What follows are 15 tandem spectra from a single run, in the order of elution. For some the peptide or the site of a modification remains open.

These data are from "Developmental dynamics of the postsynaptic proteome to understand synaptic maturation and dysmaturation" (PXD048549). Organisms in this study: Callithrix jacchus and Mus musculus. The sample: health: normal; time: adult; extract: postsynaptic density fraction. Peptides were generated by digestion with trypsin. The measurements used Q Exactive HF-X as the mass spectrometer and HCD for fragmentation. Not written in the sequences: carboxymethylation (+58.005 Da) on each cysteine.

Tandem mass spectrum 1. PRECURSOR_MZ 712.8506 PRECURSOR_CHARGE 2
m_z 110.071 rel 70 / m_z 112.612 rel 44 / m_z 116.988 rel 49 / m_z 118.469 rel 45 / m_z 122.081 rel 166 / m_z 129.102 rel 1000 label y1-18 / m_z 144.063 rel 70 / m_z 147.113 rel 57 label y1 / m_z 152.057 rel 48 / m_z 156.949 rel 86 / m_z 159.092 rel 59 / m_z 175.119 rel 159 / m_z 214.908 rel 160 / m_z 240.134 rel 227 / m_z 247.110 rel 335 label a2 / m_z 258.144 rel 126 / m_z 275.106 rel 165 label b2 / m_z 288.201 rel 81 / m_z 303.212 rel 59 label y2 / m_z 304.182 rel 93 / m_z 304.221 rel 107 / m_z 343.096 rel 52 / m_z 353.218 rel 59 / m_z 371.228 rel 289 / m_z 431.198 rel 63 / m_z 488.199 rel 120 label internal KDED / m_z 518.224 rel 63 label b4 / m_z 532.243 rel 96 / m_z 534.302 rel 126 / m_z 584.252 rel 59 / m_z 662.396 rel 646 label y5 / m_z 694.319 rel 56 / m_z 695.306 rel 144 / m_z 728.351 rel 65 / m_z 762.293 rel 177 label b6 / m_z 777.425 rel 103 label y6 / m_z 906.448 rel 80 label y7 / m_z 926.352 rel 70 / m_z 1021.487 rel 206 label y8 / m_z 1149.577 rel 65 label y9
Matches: {"CLKDEDPYVRK with an M+1 precursor": "99%"}

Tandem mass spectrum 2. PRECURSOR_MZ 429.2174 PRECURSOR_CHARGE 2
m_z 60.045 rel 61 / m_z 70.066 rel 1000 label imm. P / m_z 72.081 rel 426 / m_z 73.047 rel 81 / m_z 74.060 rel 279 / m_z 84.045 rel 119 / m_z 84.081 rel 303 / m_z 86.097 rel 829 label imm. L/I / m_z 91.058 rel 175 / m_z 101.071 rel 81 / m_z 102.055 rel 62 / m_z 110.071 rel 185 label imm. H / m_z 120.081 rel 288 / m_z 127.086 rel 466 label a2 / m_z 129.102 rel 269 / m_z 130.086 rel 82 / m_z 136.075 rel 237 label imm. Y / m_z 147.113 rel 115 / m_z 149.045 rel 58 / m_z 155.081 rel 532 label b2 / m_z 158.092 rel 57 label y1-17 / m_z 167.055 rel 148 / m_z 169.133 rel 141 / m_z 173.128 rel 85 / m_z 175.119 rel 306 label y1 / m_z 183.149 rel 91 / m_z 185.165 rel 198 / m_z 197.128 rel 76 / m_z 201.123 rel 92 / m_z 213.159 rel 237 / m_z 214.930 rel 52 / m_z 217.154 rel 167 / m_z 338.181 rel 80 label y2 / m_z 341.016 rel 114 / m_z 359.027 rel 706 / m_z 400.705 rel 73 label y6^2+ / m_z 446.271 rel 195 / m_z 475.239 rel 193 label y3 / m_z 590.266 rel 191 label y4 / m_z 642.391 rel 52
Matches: {"GPIDHYR": "99%"}

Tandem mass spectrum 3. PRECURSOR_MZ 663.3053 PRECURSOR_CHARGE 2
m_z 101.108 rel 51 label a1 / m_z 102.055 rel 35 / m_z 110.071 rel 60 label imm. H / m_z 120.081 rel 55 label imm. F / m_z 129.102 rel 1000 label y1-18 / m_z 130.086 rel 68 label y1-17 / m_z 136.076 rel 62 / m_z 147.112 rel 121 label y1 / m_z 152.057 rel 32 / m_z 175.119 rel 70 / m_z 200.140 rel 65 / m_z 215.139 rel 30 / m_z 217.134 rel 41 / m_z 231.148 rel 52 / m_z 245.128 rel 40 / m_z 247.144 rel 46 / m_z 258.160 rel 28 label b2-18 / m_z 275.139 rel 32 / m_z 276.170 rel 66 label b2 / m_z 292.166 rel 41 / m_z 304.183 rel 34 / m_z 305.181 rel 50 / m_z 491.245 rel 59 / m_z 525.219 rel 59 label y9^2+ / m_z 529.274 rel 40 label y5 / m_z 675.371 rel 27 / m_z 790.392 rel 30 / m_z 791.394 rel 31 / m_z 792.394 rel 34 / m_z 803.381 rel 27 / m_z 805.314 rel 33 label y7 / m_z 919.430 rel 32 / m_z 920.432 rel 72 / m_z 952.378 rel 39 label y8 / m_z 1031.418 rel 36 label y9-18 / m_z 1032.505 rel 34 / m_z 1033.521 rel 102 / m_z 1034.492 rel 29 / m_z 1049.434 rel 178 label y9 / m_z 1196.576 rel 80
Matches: {"KFPFCDGSHTK with an M+1 precursor": "99%"}

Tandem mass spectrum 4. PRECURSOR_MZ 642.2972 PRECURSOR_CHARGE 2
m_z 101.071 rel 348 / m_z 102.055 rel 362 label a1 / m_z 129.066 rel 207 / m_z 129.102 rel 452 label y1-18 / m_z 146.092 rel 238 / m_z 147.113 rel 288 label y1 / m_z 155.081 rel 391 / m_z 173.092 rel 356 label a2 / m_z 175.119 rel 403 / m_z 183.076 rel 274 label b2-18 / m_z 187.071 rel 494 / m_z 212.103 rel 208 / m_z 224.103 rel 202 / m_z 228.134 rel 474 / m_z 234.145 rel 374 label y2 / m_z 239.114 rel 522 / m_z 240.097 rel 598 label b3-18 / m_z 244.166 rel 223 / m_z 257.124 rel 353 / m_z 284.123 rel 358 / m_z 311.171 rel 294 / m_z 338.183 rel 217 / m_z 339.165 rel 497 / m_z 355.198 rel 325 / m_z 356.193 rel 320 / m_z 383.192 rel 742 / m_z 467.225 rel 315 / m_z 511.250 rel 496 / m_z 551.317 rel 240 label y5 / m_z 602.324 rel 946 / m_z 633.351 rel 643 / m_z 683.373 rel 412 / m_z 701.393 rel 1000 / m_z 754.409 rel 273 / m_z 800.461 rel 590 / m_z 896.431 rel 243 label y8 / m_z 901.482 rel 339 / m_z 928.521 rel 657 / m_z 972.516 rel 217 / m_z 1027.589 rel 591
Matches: {"EAGEDTEGFLSK with an M+1 precursor": "90%"}

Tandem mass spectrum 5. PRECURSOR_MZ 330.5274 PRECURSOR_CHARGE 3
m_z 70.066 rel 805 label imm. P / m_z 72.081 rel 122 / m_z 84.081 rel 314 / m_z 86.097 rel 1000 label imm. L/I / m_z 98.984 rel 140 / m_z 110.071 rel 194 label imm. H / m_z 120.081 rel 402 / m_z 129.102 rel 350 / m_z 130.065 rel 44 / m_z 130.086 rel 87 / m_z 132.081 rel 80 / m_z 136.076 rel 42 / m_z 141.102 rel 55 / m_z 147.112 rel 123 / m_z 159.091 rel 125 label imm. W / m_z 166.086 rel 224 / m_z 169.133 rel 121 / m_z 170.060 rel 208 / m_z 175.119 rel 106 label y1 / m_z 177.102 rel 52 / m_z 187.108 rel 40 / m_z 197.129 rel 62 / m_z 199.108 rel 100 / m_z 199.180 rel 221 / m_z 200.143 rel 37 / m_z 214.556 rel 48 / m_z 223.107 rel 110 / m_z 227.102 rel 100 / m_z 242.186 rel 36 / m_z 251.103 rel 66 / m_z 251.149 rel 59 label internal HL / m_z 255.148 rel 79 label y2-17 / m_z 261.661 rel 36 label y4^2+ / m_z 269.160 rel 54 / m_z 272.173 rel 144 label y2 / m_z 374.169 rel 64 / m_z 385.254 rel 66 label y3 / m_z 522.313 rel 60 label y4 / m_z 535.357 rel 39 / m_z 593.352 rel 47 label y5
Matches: {"WLPAHLPR": "90%"}

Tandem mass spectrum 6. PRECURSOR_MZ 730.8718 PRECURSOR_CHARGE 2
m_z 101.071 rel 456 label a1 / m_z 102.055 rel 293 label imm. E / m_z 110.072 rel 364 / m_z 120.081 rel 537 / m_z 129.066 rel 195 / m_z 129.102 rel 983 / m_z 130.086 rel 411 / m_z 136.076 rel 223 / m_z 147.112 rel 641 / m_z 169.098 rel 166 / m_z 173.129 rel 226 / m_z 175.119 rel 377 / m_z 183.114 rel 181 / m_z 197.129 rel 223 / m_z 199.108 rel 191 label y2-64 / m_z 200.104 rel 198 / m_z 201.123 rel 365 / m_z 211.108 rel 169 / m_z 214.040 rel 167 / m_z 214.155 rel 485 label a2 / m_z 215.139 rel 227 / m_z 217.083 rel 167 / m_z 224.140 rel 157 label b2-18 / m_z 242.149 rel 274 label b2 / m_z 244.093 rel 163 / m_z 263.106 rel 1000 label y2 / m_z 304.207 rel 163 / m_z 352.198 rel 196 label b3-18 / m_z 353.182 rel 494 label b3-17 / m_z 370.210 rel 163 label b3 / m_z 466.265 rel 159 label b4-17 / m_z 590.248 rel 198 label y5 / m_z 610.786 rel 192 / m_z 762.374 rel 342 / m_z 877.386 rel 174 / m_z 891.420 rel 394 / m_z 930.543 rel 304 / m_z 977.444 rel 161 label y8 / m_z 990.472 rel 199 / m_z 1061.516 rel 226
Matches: {"QIQLMQKPETPM(+15.99) with an M+1 precursor": "45%", "QIQLM(+15.99)QKPETPM with an M+1 precursor": "10%", "QIQLMQKPETP(+15.99)M with an M+1 precursor": "5%"}

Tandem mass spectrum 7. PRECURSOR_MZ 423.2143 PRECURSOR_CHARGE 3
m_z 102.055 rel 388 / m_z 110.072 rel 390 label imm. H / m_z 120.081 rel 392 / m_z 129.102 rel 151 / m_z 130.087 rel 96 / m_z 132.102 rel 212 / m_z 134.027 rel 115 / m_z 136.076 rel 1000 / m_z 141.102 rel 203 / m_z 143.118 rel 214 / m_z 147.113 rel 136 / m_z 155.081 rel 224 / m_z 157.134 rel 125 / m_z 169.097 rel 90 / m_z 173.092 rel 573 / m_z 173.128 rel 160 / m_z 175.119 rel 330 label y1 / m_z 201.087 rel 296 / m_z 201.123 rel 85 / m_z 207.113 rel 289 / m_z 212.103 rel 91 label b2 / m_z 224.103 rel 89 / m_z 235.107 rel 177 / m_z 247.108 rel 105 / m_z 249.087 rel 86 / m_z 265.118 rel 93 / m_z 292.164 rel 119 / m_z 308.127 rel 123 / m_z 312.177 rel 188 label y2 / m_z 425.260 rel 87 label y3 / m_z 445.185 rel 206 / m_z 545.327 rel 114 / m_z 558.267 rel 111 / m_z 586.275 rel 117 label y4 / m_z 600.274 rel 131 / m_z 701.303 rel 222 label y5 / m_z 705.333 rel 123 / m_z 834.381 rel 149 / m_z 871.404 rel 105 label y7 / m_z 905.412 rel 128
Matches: {"NPALGIDCLHR with an M+1 precursor": "99%"}

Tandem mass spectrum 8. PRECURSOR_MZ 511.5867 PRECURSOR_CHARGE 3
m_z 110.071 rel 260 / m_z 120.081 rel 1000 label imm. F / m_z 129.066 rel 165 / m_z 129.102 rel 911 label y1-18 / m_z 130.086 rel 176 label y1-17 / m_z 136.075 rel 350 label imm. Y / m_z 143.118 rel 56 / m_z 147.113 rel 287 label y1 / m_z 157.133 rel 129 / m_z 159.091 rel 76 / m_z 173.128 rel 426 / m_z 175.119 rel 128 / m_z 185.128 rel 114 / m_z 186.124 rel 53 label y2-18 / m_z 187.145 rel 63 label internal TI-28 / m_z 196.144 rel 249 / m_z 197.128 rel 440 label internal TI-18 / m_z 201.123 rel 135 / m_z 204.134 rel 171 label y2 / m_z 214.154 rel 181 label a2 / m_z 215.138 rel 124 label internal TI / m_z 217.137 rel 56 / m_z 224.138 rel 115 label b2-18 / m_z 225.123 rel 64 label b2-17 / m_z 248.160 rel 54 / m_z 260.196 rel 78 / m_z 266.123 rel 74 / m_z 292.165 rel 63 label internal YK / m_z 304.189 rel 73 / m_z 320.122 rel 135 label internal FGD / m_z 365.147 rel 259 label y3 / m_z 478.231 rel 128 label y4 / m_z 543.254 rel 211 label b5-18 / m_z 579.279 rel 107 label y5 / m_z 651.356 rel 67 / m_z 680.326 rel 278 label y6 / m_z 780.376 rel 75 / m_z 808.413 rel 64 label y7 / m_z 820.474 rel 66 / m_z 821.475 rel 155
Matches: {"QIFGDYKTTICGK with an M+1 precursor": "99%"}

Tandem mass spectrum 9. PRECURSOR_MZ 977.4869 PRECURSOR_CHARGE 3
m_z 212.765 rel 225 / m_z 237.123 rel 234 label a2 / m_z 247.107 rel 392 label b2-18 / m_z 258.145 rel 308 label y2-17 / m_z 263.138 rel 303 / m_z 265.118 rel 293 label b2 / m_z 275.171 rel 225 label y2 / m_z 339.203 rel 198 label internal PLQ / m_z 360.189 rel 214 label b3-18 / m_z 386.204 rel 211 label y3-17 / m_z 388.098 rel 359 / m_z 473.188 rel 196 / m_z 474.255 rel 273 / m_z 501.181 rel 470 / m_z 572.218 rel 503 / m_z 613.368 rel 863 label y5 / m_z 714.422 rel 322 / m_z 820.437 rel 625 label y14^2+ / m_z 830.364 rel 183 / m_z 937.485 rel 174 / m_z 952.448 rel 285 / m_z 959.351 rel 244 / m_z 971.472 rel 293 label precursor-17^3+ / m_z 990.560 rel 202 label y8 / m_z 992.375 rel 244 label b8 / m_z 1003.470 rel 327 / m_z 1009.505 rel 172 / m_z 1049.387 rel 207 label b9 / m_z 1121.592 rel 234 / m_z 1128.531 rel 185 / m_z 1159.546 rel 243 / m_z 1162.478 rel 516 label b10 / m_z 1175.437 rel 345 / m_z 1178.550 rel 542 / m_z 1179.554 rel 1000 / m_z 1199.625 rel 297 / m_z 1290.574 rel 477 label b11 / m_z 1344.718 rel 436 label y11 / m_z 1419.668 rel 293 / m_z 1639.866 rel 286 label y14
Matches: {"YTLCSDNHGIKPPTPEQYLTPLQQK with an M+1 precursor": "90%"}

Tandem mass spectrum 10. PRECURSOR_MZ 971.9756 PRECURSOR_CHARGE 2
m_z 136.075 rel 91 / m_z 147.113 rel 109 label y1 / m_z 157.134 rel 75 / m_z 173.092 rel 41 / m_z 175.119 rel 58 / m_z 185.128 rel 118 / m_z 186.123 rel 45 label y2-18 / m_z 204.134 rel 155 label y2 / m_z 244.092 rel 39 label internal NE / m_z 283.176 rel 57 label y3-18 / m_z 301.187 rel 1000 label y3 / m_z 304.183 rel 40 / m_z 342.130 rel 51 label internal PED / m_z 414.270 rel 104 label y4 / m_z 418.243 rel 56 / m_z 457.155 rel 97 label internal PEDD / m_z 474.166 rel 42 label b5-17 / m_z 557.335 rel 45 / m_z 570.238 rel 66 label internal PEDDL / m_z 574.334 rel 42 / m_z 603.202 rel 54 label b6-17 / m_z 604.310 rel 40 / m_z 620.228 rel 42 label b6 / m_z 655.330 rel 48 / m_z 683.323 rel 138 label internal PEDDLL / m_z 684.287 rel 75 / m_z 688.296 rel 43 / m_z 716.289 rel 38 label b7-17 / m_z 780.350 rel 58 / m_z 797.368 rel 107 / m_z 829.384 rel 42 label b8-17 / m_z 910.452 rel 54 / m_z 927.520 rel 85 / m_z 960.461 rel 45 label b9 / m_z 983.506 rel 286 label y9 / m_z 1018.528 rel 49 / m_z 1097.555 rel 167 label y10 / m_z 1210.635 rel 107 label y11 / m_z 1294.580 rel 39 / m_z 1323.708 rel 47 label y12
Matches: {"MSTGNELLNPEDDLLPGK": "90%"}

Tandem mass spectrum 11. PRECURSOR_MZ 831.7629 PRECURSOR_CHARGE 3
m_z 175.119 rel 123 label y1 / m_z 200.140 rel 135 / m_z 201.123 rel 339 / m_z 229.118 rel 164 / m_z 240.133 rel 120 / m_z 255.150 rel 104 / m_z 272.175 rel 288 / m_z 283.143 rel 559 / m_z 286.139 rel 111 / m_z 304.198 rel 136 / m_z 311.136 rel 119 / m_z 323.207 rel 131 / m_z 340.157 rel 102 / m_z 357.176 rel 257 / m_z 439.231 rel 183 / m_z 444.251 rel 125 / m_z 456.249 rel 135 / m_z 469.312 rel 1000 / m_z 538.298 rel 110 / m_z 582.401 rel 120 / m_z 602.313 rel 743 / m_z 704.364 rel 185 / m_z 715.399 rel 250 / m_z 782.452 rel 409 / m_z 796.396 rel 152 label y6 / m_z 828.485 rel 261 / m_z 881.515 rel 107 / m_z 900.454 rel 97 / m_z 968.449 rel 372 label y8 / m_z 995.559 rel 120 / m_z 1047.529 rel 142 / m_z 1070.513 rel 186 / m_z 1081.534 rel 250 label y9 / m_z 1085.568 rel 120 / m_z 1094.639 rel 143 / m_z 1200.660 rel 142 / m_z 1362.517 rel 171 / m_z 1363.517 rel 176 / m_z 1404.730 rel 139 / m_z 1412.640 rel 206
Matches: {"ELQVAPKEEQEKLGDICFSLR with an M+3 precursor": "60%"}

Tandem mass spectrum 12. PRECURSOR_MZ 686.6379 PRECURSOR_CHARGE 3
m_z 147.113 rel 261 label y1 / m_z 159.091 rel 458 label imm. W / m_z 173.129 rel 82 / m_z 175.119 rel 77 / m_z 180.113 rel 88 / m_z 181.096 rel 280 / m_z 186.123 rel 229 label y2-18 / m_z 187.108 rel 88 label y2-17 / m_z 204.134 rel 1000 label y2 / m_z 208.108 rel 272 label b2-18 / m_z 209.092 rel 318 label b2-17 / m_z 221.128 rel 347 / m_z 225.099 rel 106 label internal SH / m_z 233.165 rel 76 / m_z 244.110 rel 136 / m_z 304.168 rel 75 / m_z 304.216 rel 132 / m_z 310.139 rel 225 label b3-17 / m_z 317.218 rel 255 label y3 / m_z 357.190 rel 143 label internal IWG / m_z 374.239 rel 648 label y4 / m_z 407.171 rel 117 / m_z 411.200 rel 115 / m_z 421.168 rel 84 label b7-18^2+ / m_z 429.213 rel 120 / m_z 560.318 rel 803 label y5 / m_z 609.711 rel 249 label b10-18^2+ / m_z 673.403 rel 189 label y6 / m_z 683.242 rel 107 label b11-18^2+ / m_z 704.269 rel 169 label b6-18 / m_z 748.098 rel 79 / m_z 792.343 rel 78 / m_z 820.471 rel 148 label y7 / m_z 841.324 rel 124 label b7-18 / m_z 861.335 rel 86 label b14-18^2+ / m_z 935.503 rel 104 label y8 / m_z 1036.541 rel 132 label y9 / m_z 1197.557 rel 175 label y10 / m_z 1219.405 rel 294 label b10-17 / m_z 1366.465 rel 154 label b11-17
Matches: {"QPTFCSHCTDFIWGIGK with an M+2 precursor": "99%"}

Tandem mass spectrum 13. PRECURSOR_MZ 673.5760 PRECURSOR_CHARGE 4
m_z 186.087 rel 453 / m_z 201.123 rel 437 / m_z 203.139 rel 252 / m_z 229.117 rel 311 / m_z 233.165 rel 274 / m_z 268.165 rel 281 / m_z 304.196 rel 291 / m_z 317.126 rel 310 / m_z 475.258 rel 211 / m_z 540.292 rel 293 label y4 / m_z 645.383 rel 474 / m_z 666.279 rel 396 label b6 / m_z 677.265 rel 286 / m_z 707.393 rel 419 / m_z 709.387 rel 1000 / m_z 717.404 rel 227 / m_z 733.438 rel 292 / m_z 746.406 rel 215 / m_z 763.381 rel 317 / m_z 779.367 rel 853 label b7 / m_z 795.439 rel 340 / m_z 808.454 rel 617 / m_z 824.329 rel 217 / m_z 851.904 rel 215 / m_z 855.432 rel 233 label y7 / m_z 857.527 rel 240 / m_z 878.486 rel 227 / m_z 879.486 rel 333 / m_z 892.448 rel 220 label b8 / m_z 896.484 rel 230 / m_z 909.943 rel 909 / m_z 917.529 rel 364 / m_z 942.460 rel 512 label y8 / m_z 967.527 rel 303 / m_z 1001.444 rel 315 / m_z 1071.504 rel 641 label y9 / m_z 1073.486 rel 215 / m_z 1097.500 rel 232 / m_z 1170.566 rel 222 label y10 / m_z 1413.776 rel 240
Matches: {"IHDQGDLIDSIEANVESSEVHVER": "90%"}

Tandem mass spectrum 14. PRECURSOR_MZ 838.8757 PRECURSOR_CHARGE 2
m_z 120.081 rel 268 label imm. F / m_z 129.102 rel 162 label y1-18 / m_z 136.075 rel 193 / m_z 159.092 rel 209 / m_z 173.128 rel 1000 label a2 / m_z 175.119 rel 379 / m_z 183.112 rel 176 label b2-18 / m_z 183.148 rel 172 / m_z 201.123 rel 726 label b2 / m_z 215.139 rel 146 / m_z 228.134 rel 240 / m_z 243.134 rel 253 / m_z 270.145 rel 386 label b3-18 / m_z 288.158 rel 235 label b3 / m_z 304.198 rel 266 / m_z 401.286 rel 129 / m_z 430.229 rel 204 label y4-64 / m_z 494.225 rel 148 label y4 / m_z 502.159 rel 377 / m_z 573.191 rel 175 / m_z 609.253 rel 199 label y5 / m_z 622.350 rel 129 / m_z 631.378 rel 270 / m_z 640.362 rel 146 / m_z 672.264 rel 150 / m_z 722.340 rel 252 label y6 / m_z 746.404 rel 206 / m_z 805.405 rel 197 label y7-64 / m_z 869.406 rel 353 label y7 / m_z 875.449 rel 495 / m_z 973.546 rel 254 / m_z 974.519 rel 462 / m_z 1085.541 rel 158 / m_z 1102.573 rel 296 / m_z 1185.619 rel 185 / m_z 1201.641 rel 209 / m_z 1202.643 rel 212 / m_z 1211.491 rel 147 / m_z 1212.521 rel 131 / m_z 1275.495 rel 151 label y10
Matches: {"SLSLCNMFLDEM(+15.99)AK with an M+1 precursor": "99%"}

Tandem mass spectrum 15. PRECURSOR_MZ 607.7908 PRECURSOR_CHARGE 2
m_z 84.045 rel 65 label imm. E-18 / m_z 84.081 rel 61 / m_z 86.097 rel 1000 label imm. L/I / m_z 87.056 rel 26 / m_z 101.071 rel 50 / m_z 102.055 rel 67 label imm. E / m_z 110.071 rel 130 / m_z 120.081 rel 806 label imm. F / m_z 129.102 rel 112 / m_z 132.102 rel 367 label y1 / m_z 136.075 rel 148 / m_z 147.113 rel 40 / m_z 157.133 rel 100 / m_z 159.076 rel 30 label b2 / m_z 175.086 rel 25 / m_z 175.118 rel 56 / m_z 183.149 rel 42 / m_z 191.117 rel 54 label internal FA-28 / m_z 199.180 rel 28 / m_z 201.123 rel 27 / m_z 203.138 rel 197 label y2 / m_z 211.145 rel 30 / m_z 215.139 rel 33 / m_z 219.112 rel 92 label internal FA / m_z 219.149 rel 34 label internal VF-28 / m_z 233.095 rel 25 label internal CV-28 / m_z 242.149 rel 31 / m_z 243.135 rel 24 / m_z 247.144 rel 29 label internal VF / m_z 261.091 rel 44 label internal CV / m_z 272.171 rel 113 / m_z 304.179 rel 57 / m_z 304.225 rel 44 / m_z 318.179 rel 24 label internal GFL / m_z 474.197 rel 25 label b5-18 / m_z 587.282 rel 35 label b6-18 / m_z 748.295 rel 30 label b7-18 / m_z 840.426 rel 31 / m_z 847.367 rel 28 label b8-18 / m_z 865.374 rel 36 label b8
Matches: {"TGEGFLCVFAI": "75%"}